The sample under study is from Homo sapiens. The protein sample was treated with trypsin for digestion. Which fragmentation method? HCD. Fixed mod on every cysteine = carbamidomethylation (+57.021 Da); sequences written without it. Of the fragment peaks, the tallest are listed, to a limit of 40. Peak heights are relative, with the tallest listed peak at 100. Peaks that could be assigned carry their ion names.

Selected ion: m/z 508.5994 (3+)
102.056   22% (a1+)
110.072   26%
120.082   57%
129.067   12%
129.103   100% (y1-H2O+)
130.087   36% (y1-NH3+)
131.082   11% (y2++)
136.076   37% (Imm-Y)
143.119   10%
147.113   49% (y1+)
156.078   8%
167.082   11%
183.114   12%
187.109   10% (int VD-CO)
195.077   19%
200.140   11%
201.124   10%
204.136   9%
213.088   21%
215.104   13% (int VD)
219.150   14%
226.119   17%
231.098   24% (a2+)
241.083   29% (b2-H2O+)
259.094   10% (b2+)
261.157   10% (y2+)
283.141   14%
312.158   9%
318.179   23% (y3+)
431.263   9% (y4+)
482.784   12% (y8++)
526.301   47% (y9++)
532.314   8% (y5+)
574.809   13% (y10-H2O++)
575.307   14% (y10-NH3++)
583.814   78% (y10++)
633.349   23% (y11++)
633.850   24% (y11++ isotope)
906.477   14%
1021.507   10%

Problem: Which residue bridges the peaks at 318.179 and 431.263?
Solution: A gap of 113.084 fits leucine or isoleucine (L/I), residue mass 113.084.

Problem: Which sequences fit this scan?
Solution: EEVDSYRITIGNK
Probability: 99%

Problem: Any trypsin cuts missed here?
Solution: Yes, 1: after R7.

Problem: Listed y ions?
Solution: y1, y2, y3, y4, y5, y8, y9, y10 and y11.